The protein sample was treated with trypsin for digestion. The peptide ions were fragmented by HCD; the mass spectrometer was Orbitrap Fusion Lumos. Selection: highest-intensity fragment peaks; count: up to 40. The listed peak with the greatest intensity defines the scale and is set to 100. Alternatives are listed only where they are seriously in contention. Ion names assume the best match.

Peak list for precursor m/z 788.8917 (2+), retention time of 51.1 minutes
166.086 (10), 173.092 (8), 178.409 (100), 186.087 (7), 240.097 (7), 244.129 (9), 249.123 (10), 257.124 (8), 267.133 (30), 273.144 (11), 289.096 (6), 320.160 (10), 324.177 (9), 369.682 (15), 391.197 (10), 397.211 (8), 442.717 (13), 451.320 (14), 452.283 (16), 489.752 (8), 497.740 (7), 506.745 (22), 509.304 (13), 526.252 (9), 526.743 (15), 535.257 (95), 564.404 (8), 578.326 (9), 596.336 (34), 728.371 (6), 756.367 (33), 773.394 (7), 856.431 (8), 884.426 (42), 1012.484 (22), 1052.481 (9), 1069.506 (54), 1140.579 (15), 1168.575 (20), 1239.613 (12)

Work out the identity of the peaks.
166.086 → y1
267.133 → y2
452.283 → b1
509.304 → b2
596.336 → b3
756.367 → b4
884.426 → b5
1012.484 → b6
1069.506 → b7
1168.575 → b8
1239.613 → b9
249.123 → y2-H2O
320.160 → y3-H2O
391.197 → y4-H2O
578.326 → b3-H2O
1052.481 → b7-NH3
728.371 → a4
856.431 → a5
1140.579 → a8
173.092 → int AT
186.087 → int QG
244.129 → int AAT
257.124 → int QQ
289.096 → int C(cam)Q

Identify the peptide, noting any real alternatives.
(tmtpro)-FGSC(cam)QQGVAATF, probability 99%